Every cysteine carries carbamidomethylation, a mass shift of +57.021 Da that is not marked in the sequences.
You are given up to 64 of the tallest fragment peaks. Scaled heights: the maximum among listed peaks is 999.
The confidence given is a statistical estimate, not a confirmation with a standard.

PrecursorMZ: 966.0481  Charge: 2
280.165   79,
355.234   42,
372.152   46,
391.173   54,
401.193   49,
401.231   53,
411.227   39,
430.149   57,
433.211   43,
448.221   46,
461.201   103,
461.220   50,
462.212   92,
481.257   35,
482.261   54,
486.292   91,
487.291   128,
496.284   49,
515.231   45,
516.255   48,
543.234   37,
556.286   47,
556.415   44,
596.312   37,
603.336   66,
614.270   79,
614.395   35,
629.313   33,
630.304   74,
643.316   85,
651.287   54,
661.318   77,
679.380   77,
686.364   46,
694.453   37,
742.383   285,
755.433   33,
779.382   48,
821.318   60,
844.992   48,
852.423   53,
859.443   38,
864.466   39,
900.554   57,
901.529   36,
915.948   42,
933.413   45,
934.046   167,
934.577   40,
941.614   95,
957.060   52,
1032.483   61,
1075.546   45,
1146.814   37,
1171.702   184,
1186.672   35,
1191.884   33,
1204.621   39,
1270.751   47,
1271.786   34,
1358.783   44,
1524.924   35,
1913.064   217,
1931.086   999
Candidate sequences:
1) EIM(ox)ALSVTETLIKPLEK [near certain, 99%]
Mods: oxidation on M3
Calculated mass: 1930.0697 Da
Precursor error: +6.2 ppm
Bonds covered: 9 of 16
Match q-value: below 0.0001
Protein's organism: Mus musculus
Neutral mass: 1930.082 Da
Stretches of unproven order: M3-A4, L5-S6, T8-E9, T10-L11, P14-K17
Assignments: 372.15 (b3-H2O), 433.21 (a4), 461.20 (b4), 486.29 (y4), 556.29 (b5-H2O), 614.40 (y5), 643.32 (b6-H2O), 661.32 (b6), 742.38 (b7-H2O), 844.99 (y15++), 901.53 (y16++), 934.05 (parent-CH4SO++), 941.61 (y8), 957.06 (parent-H2O++), 1171.70 (y10), 1204.62 (b11), 1270.75 (y11), 1524.92 (y14-NH3), 1931.09 (parent)

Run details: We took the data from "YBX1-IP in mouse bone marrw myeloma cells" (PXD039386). Sample organism: Mus musculus. Sample details: material: bone marrow myeloma cells; treatment: immunoprecipitation with anti-YBX1 antibody; extract: YBX1 immunoprecipitate, in-gel trypsin digest. Cleavage enzyme: trypsin. Setup: Q Exactive HF, CID.